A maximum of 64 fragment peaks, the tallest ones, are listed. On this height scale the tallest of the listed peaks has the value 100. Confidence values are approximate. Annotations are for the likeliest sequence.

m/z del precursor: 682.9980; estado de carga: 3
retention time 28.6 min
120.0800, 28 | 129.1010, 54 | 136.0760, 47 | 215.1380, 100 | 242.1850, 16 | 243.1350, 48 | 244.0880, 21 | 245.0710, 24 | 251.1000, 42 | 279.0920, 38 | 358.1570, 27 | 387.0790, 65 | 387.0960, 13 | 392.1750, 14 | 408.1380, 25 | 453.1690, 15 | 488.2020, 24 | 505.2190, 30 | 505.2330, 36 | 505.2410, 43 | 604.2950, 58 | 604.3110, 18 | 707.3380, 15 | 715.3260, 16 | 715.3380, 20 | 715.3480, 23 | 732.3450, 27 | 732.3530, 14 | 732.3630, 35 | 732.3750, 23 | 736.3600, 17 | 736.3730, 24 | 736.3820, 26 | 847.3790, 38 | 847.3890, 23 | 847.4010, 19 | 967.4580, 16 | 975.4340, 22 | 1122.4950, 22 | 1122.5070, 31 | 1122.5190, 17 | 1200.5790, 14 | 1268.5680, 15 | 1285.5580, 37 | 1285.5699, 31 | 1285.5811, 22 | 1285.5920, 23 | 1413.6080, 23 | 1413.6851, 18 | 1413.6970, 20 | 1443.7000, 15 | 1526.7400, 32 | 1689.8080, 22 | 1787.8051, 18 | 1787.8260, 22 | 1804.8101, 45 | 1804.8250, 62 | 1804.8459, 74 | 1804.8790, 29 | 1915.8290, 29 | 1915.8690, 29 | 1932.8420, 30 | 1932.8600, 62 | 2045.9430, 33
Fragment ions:
505.2330 y4
604.3110 y5 +V
732.3630 y6 +Q
847.3890 y7 +D
975.4340 y8 +Q
1122.5190 y9 +F
1285.5811 y10 +Y
1413.6851 y11 +K
707.3380 y11++
1526.7400 y12 +L
1689.8080 y13 +Y
1804.8459 y14 +D
967.4580 y15++ +E
243.1350 b2 +IE
358.1570 b3 +D
1200.5790 b9
1443.7000 b11 +DQ
244.0880 y2-H2O
488.2020 y4-NH3
715.3380 y6-NH3
1268.5680 y10-NH3
1787.8260 y14-NH3
1915.8690 y15-H2O
215.1380 a2
408.1380 internal EDY
120.0800 immonium F
136.0760 immonium Y
Likeliest peptide: IEDYLKYFQDQVSREN, 99%
Modifications: none | Elemental formula: C91H135N23O31 | Bonds covered: 12 of 15 | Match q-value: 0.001 | Protein match: Apolipoprotein L2 (APOL2, Q9BQE5) | Protein positions: 9-24 | Species: Homo sapiens | Observed mass: 2045.972 Da

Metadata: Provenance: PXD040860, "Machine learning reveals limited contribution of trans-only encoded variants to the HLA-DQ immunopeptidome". Organism: Homo sapiens. The sample: run type: fraction series; strain: IHW09061; material: HLA-homozygous B lymphoblastoid cells; medium: RPMI with 15% fetal bovine serum and sodium pyruvate; extract: HLA-DQ-bound peptides (SPVL3 antibody affinity eluate); fraction: RP-HPLC fraction 24. Digestion protocol: none (no protease). The mass spectrometer was TripleTOF 5600.